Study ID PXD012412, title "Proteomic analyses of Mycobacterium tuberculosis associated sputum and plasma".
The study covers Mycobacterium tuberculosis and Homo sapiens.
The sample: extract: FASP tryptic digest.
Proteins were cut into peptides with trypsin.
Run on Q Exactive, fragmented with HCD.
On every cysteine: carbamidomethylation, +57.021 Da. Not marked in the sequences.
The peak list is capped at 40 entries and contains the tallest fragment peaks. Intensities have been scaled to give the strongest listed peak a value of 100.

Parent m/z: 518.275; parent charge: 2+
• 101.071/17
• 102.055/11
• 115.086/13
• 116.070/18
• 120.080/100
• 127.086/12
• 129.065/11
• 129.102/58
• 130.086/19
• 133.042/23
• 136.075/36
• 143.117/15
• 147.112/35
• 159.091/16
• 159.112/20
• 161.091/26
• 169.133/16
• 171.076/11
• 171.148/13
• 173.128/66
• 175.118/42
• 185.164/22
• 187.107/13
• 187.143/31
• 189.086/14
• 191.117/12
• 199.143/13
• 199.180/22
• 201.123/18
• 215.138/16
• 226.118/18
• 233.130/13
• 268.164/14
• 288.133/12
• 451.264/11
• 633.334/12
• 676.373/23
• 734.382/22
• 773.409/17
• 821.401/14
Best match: TSLTWNSVK - almost certain
PTMs: none
Monoisotopic mass: 1034.5397 Da
Share of listed intensity explained: 24%
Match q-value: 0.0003
Protein match: Lactotransferrin (LTF, P02788)
Protein positions: 465-473
Peptide ends: one end was not made by the enzyme
Peak annotations:
- y1-H2O, 129.102
- y1-NH3, 130.086
- y1, 147.112
- immonium W, 159.091
- a2, 161.091
- b2-H2O, 171.076
- b2, 189.086
- y5, 633.334
- y6, 734.382